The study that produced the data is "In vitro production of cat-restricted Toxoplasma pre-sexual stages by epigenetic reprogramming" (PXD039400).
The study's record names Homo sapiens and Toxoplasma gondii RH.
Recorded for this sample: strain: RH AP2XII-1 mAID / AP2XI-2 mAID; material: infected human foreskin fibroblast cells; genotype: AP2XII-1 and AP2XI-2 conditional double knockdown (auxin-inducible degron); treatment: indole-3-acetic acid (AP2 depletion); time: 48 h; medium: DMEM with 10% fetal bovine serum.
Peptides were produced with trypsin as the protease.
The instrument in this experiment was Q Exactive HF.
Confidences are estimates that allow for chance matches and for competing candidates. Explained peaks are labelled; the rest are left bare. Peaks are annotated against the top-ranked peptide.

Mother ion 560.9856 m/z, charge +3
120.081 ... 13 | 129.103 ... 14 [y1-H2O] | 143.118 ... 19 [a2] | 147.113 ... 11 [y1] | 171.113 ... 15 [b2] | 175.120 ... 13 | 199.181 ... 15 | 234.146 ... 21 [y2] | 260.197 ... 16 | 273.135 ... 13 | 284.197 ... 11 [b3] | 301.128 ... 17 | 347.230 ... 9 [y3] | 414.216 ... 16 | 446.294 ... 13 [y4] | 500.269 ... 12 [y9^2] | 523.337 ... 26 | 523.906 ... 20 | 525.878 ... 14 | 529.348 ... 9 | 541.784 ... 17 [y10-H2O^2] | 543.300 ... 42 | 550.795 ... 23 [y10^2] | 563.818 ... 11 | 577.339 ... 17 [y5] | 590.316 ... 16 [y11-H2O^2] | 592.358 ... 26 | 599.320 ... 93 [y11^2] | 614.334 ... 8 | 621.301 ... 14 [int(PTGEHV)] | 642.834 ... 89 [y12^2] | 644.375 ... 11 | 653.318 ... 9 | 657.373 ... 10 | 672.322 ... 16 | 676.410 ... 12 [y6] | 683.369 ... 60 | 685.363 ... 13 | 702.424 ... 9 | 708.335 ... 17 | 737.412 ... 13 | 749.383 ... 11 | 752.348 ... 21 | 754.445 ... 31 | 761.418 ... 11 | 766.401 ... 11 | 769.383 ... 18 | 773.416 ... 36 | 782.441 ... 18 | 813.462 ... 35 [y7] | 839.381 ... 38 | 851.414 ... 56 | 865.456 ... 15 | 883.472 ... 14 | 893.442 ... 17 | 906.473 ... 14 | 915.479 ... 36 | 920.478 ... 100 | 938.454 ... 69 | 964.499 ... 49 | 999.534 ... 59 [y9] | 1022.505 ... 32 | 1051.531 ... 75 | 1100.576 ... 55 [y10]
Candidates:
* AVLLSPTGEHVMVISK (prob. 0.99)
Share of listed intensity explained: 34%; Bonds covered: 13 of 15; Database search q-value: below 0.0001; Organism: Toxoplasma gondii; Observed mass: 1679.935 Da; Order not shown by the fragments: A1-V2, G8-E9
Another precursor seems to contribute: RPVVAC(cam)VVETPLGEEDKLPK, charge 4, m/z 559.81; its peaks: 523.337 is b5; 683.369 is b6; 782.441 is b7; 915.479 is y8